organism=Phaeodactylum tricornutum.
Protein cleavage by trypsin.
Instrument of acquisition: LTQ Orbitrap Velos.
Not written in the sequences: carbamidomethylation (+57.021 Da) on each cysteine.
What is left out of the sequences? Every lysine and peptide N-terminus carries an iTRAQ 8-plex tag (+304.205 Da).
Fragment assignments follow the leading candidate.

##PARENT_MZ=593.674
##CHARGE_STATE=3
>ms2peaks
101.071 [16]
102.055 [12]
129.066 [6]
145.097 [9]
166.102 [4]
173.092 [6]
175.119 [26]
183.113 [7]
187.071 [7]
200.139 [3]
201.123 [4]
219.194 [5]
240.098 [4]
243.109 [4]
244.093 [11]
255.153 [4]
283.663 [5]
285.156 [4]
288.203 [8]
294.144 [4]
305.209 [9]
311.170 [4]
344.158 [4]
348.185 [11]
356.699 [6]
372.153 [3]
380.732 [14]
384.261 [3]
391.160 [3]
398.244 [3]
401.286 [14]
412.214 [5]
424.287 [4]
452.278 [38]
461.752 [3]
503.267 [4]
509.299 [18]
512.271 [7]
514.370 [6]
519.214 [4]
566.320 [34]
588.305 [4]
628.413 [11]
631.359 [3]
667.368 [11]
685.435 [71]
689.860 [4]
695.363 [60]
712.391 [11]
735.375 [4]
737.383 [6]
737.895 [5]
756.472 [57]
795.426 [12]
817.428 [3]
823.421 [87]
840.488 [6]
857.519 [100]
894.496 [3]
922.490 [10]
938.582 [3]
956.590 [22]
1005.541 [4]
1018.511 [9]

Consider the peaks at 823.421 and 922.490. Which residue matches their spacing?
Here the gap is 99.069, a match for valine (V) with its residue mass of 99.068.

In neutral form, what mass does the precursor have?
The neutral mass is 1778.000 Da, from (m/z − 1.00728) × 3.

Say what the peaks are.
175.12: y1; 288.20: y2; 401.29: y3; 514.37: y4; 628.41: y5; 685.44: y6; 756.47: y7; 857.52: y8; 956.59: y9; 452.28: b1; 509.30: b2; 566.32: b3; 695.36: b4; 823.42: b5; 922.49: b6; 384.26: y3-NH3; 840.49: y8-NH3; 938.58: y9-H2O; 1005.54: b7-H2O; 424.29: a1; 667.37: a4; 795.43: a5; 894.50: a6; 129.07: internal AG; 145.10: internal TA-CO; 173.09: internal TA; 183.11: internal VT-H2O; 187.07: internal GE; 201.12: internal VT; 243.11: internal AGN; 244.09: internal GGE; 285.16: internal GNI; 344.16: internal TAGN; 372.15: internal GGEQ; 101.07: imm Q; 102.06: imm E

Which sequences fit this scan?
FGGEQVTAGNILIR
Certainty: 99%

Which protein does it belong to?
Large ribosomal subunit protein bL27c (rpl27, A0T0G4), residues 26 to 39.